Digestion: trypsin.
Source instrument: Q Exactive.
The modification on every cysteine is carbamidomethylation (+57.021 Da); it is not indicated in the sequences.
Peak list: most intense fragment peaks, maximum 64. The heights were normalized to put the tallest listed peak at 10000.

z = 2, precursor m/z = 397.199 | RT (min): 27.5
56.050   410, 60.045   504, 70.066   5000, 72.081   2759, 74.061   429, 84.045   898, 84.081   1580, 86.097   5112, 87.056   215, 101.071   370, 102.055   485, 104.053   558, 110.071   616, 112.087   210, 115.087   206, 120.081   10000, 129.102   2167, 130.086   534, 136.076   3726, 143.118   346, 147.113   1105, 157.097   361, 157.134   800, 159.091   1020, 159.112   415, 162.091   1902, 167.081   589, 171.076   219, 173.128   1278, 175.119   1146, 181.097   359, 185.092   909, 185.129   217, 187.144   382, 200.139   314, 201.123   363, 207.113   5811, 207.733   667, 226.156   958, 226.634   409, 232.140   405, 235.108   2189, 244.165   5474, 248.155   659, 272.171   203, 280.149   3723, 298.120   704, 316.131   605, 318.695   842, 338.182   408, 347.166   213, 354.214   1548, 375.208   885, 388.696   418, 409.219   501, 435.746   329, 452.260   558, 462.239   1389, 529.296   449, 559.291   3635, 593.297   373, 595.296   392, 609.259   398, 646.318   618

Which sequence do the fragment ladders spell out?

The precursor at m/z 397.199, charge 2+, has a neutral mass of 792.383 Da.

Stepping through the y ions from the C-terminus, beginning from water plus a proton (19.018):
y1 147.113: +128.095 = K
y2 244.165: +97.052 = P
y3 375.208: +131.043 = M
y4 462.239: +87.031 = S
y5 559.291: +97.052 = P
y6 646.318: +87.027 = S
Step from the last y ion to MH+: 147.07 = F

It matches FSPSMPK, which is 792.384 Da by calculation.

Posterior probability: 99%
Fragment assignments: {"147.11": "y1 +K", "244.17": "y2 +P", "375.21": "y3 +M", "462.24": "y4 +S", "559.29": "y5 +P", "280.15": "y5 2+", "646.32": "y6 +S", "235.11": "b2 +FS", "129.10": "y1-H2O", "130.09": "y1-NH3", "226.16": "y2-H2O", "207.11": "a2", "157.10": "int SP-CO", "167.08": "int SP-H2O", "185.09": "int SP", "298.12": "int PSM-H2O", "316.13": "int PSM", "60.05": "immonium S", "70.07": "immonium P", "84.08": "immonium K-NH3", "104.05": "immonium M", "120.08": "immonium F"}